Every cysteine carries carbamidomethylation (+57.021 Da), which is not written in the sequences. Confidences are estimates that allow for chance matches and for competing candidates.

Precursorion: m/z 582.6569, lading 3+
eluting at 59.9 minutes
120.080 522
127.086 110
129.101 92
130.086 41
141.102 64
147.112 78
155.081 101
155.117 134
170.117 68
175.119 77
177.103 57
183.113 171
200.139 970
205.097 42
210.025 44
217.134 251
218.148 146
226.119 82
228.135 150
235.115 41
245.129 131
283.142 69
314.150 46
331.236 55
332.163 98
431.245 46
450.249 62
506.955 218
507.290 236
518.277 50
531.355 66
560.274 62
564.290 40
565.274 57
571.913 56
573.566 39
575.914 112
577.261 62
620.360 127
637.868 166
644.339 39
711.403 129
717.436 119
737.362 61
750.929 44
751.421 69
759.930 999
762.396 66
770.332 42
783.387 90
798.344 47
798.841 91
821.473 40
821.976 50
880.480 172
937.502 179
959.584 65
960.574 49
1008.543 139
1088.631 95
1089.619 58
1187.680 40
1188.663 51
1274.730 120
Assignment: NLPFSVENKWSLLAK
Posterior probability: 99%
Modified residues: none | Elemental formula: C82H128N20O22 | Theoretical neutral mass: 1744.9512 Da | Precursor mass error: -1.3 ppm | Intensity explained: 62% | Backbone bonds with an ion: 11 of 14 | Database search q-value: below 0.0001 | From protein: Cytochrome c oxidase subunit 7C, mitochondrial (COX7C, P15954) | Residues: 26-40 | Species: Homo sapiens | Measured neutral mass: 1744.949 Da | Residues the ladder does not order: N1-L2, N8-K9, S11-L12
Assignments: 120.08 imm(F); 130.09 y1-NH3; 147.11 y1; 200.14 a2; 217.13 PF-CO internal; 218.15 y2; 228.14 b2; 245.13 PF internal; 314.15 PFS-H2O internal; 331.24 y3; 332.16 PFS internal; 506.96 y13³⁺; 507.29 y13³⁺ 13C; 531.36 y5; 560.27 PFSVE internal; 637.87 y11²⁺; 711.40 y12²⁺; 717.44 y6; 750.93 y13-H2O²⁺; 751.42 y13-NH3²⁺; 759.93 y13²⁺; 959.58 y8; 1088.63 y9; 1187.68 y10; 1274.73 y11

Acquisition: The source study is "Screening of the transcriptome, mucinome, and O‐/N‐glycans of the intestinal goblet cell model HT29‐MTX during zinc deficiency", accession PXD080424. Biological source: Homo sapiens. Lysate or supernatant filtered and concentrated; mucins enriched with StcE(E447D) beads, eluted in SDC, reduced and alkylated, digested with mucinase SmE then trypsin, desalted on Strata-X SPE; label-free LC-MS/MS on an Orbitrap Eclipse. Proteolysis: trypsin. Spectra were recorded on Orbitrap Eclipse using HCD fragmentation.